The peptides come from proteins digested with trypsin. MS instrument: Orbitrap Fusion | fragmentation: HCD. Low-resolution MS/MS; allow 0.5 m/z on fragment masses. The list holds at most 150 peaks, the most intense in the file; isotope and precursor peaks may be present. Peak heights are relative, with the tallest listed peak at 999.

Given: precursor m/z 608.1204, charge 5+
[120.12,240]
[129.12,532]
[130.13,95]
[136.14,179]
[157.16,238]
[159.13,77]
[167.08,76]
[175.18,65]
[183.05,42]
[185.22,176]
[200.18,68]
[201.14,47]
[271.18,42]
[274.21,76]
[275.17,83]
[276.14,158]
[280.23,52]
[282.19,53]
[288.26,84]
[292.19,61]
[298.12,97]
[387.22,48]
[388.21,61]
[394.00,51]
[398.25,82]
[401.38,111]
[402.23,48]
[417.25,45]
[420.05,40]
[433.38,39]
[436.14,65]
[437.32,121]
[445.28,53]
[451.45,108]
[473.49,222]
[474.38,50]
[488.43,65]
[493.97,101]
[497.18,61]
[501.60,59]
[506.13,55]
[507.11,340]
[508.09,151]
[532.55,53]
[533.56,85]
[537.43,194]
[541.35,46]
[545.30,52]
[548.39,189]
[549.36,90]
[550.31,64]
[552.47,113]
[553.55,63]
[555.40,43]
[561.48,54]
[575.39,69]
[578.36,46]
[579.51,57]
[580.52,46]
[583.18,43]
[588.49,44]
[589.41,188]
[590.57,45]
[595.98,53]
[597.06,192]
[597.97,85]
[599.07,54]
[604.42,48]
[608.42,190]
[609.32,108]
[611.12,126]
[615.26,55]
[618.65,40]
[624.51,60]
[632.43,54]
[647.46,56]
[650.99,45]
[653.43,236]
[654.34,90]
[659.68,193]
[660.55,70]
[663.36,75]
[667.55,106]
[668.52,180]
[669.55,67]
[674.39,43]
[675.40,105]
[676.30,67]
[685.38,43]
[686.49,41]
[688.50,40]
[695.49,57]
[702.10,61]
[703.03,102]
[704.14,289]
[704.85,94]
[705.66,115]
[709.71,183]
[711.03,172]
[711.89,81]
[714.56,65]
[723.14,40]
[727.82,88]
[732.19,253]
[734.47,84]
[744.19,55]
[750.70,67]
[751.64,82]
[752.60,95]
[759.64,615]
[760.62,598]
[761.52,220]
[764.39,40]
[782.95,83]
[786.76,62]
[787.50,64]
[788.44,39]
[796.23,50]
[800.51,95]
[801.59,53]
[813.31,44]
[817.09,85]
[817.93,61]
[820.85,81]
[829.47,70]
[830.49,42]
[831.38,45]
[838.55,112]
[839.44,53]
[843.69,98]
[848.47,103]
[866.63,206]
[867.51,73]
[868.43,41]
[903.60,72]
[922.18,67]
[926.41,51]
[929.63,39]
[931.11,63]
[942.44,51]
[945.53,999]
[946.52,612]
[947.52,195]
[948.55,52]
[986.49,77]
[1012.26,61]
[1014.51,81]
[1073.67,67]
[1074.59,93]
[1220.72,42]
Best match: LAQQHIEGHYQVDPSLFKPNADFLLR
Confidence: almost certain, 99%
Mods: none
Molecular formula: C139H210N38O39
Share of listed intensity explained: 35%
Bonds covered: 20 of 25
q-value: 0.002
Measured neutral mass: 3035.566 Da
Termini: one end was not made by the enzyme
Peaks accounted for: 120.12 [imm. F], 136.14 [imm. Y], 175.18 [y1+], 185.22 [b2+], 288.26 [y2+], 401.38 [y3+], 473.49 [y8++], 537.43 [y9++], 548.39 [y4+], 549.36 [y4+ M+1], 578.36 [b5+], 589.41 [b10++], 611.12 [y10++], 653.43 [b11++], 663.36 [y5+], 667.55 [y11++], 675.40 [y17+++], 703.03 [b12++], 711.03 [y12++], 734.47 [y6+], 759.64 [y13++], 782.95 [y20+++], 817.09 [y14++], 848.47 [y7+], 866.63 [y15++], 945.53 [y8+], 946.52 [y8+ M+1], 1014.51 [b9+], 1073.67 [y9+], 1220.72 [y10+]